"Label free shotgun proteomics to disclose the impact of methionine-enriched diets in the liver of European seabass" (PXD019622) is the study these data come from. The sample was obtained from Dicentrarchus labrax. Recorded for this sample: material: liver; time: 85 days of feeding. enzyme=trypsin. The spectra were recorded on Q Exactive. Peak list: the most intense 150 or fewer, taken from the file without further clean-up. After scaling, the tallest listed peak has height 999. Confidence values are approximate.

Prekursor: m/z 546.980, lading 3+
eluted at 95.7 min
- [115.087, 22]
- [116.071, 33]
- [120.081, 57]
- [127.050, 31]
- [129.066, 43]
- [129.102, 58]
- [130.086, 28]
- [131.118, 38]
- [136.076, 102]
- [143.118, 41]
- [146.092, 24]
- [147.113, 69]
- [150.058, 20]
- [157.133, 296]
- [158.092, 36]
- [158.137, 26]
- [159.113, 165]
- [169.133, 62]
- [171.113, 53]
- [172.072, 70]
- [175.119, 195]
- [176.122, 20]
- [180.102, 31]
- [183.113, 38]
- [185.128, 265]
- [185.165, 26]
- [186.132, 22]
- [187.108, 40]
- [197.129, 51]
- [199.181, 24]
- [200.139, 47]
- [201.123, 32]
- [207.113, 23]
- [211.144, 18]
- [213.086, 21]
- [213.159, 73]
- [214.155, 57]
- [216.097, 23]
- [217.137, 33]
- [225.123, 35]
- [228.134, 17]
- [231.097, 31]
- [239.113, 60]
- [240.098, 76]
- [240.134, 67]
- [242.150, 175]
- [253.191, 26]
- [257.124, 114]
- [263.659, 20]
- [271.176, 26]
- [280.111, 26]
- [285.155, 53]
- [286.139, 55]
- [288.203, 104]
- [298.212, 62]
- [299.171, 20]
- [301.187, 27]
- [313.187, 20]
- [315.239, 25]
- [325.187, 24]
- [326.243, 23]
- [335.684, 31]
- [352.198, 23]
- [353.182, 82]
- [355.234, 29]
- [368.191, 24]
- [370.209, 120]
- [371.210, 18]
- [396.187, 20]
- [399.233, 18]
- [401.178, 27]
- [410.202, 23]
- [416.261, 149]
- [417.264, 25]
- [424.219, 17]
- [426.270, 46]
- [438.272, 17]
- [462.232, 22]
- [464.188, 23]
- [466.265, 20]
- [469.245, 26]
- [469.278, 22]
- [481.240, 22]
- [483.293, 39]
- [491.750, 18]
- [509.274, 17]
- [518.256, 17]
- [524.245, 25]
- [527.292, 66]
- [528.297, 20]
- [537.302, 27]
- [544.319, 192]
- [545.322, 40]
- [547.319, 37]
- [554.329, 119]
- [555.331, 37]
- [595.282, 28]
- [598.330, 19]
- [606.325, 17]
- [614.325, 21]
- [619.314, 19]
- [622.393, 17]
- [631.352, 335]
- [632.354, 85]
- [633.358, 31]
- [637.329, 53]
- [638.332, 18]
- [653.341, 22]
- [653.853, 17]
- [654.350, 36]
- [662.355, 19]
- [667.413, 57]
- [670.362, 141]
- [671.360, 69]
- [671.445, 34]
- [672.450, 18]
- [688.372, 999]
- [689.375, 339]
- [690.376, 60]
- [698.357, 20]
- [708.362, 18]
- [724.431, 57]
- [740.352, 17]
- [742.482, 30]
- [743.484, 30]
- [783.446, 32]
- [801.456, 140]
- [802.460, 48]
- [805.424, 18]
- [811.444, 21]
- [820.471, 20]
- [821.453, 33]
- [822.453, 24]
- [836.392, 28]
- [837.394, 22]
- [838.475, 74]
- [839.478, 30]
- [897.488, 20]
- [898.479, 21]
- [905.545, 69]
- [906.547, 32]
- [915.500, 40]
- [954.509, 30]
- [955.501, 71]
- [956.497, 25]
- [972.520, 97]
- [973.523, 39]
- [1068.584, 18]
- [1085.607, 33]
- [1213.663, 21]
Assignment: ALIQQLGNLGSQQIR
Confidence in the match: 99%
Modifications: none
Calculated mass: 1637.9213 Da
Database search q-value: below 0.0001
Observed mass: 1637.918 Da
Order not shown by the fragments: A1-L2
Assignments: y1 at 175.119; y2 at 288.203; y3 at 416.261; y4 at 544.319; y5 at 631.352; y6 at 688.372; y7 at 801.456; y8 at 915.500; y9 at 972.520; y10 at 1085.607; y11 at 1213.663; b2 at 185.128; b3 at 298.212; b4 at 426.270; b5 at 554.329; b6 at 667.413; b7 at 724.431; b8 at 838.475; y1-NH3 at 158.092; y2-NH3 at 271.176; y3-NH3 at 399.233; y4-NH3 at 527.292; y5-NH3 at 614.325; y6-H2O at 670.362; y6-H2O²⁺ at 335.684; y7-H2O at 783.446; y8-H2O at 897.488; y8-NH3 at 898.479; y9-H2O at 954.509; y9-NH3 at 955.501; y10-NH3 at 1068.584; y11-H2O²⁺ at 598.330; y12-H2O²⁺ at 662.355; b5-NH3 at 537.302; b8-H2O at 820.471; b8-NH3 at 821.453; a2 at 157.133; internal LG-CO at 143.118; internal LG at 171.113; internal GN at 172.072; internal NL-CO at 200.139; internal IQ-CO at 214.155; internal SQ at 216.097; internal NL at 228.134; internal IQ at 242.150; internal QQ at 257.124; internal LGN at 285.155; internal QLG at 299.171; internal LIQ at 355.234; internal IQQ at 370.209; internal GSQQ at 401.178; internal LIQQ at 483.293; a2 iso1 at 158.137; y1 iso1 at 176.122; b2 iso1 at 186.132; internal IQQ iso1 at 371.210; y3 iso1 at 417.264; y4-NH3 iso1 at 528.297; y4 iso1 at 545.322; b5 iso1 at 555.331; y5 iso1 at 632.354; y5 iso2 at 633.358; y6-H2O iso1 at 671.360; y6 iso1 at 689.375; y6 iso2 at 690.376; y7 iso1 at 802.460; b8-NH3 iso1 at 822.453; b8 iso1 at 839.478; y9-NH3 iso1 at 956.497; y9 iso1 at 973.523